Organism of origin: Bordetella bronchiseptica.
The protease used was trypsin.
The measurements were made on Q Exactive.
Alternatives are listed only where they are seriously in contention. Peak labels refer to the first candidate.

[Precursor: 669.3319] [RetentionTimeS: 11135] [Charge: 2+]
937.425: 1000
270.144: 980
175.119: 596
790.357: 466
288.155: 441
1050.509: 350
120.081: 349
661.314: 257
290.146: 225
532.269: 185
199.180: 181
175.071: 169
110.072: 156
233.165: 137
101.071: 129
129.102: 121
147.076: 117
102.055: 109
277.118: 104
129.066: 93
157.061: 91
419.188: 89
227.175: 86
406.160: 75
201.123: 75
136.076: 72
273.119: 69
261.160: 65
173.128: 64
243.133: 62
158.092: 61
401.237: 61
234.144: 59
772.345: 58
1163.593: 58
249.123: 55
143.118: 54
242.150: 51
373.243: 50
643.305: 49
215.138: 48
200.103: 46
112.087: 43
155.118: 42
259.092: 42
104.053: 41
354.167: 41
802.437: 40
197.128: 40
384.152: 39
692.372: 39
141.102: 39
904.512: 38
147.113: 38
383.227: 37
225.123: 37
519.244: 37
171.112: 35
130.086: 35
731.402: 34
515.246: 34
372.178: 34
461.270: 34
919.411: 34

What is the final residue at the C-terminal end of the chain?
Arginine, i.e. R.

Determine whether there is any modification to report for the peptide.
No reportable modification.

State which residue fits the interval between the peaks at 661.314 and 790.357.
The difference is 129.043, which corresponds to glutamate (E), residue mass 129.043.

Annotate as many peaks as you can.
y1 +R at 175.119, y2 +D at 290.146, y3 +E at 419.188, y4 +L at 532.269, y5 +E at 661.314, y6 +E at 790.357, y7 +F at 937.425, y8 +L at 1050.509, y9 +L at 1163.593, b2 +SS at 175.071, b3 +L at 288.155, b4 +L at 401.237, y1-NH3 at 158.092, y2-NH3 at 273.119, y4-NH3 at 515.246, y5-H2O at 643.305, y6-H2O at 772.345, y7-H2O at 919.411, b2-H2O at 157.061, b3-H2O at 270.144, b4-H2O at 383.227, a2 at 147.076, a4 at 373.243, internal SL-CO at 173.128, internal LL-CO at 199.180, internal SL at 201.123, internal EL-CO at 215.138, internal EL-H2O at 225.123, internal LL at 227.175, internal LF-CO at 233.165, internal EL at 243.133, internal FE-CO at 249.123, internal EE at 259.092, internal LF at 261.160, internal FE at 277.118, internal EEL-H2O at 354.167, internal EEL at 372.178, internal FEE at 406.160, internal LFEE at 519.244, imm E at 102.055, imm R-NH3 at 112.087, imm F at 120.081

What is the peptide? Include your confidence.
SSLLFEELEDR - confident

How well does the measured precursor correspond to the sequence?
That is an error of -1.4 ppm, since the calculated m/z is 669.3328.

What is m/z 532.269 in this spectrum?
That peak, m/z 532.269, is y4: the last 4 residues (LEDR), charge 1+.

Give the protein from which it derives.
Glycoside hydrolase, family 31 (L490_3987, A0ABR4RAW1), residues 270 to 280.

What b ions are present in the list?
b2, b3 and b4.